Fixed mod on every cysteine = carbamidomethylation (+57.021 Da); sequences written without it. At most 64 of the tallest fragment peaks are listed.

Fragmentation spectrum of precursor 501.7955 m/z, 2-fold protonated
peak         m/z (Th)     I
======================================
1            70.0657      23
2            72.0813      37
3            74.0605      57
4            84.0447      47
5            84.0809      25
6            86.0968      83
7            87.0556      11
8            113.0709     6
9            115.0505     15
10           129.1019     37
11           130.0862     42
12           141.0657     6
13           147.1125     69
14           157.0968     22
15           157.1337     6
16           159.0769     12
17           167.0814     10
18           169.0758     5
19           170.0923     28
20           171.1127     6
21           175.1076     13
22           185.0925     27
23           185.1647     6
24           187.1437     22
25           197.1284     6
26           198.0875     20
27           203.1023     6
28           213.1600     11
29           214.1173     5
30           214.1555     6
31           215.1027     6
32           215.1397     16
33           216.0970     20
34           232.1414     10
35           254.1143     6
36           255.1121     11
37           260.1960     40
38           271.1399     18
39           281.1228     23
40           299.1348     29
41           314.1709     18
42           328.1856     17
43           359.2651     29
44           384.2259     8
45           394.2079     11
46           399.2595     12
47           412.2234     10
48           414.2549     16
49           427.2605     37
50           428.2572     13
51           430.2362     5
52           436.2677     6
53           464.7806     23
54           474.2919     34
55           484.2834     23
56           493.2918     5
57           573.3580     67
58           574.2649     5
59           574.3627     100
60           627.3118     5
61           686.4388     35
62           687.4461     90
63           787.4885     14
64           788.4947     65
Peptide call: GGTTLVDVLK (0.99)
Modified residues: none
Calculated mass: 1001.5757 Da
Precursor error: +0.7 ppm
Backbone bonds with an ion: 8 of 9
Observed mass: 1001.576 Da
Stretches of unproven order: none
Matched peaks: y1 (147.1125); y2 (260.1960); y3 (359.2651); y4 (474.2919); y5 (573.3580); y6 (686.4388); y7 (787.4885); b2 (115.0505); b3 (216.0970); y1-H2O (129.1019); y1-NH3 (130.0862); b3-H2O (198.0875); b4-H2O (299.1348); b5-H2O (412.2234); a2 (87.0556); int VDV (314.1709); int LVD (328.1856); imm(V) (72.0813); imm(T) (74.0605); imm(K-NH3) (84.0809); imm(L/I) (86.0968)

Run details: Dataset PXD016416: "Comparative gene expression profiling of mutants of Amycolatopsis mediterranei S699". Derived from Amycolatopsis mediterranei S699. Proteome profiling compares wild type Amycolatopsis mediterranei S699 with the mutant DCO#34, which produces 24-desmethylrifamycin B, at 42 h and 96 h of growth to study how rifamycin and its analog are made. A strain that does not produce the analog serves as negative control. Experimental condition: material: cells. The peptides come from proteins digested with trypsin. Spectra were acquired on Q Exactive.